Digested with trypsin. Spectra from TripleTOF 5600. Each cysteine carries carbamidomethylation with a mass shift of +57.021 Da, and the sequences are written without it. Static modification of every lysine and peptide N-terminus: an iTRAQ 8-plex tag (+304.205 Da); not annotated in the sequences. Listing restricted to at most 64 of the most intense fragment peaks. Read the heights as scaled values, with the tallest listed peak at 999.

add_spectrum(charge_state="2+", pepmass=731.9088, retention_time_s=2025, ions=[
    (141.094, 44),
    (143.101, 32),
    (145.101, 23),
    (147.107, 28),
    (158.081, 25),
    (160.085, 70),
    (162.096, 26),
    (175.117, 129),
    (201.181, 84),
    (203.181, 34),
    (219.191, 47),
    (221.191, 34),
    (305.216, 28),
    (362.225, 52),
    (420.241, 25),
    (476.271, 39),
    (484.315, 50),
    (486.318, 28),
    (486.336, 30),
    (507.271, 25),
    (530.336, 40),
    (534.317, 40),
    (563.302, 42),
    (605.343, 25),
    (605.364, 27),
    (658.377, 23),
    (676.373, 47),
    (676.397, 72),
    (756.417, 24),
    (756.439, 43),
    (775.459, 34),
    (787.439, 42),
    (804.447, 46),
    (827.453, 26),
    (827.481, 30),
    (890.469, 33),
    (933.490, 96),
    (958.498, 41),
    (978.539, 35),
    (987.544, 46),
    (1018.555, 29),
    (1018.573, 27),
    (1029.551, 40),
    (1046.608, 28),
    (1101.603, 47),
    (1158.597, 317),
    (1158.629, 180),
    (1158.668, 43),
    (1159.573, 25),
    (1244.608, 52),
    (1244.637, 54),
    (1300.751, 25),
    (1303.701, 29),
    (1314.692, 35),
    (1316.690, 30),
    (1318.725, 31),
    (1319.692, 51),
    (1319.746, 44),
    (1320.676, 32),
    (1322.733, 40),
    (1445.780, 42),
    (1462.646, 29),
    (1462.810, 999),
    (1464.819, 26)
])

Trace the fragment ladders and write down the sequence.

Since the precursor at m/z 731.9088 has charge 2+, its neutral mass is 1461.803 Da.

Here is the y series, read from the C-terminus and starting from water plus a proton (19.018):
y1 175.117: +156.099 = R
y? 530.336: +355.219 = unidentified residues
y? 787.439: +257.103 = perhaps A + W, or C(+57.02) + P, or E + Q (order unknown)
y? 987.544: +200.105 = perhaps L/I + S, or T + V (order unknown)
y? 1101.603: +114.059 = N
From the final y ion to the full peptide (MH+): 361.21 = G with the terminal +304.21

b series, reading in from the N-terminus, initial value a proton (1.007):
b2 476.271: +475.264 = perhaps G + N, after taking off the terminal +304.21 (order unknown)
b3 563.302: +87.031 = S
b4 676.397: +113.095 = L/I
b5 804.447: +128.050 = Q
b6 933.490: +129.043 = E

What the steps support is GNSLQE<gap 355.219>R; they leave the rest open. L = Leu or Ile.

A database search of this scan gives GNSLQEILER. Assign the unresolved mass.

355.219 Da is ILE, whose residues add up to 355.211.
The peptide's calculated mass is 1461.809 Da.

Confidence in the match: very strong
Interpreted peaks: {"175.117": "y1", "530.336": "y4", "787.439": "y6", "987.544": "y8", "1101.603": "y9", "476.271": "b2", "563.302": "b3", "676.397": "b4", "804.447": "b5", "933.490": "b6", "658.377": "b4-H2O", "1029.551": "b7-NH3", "1462.810": "precursor"}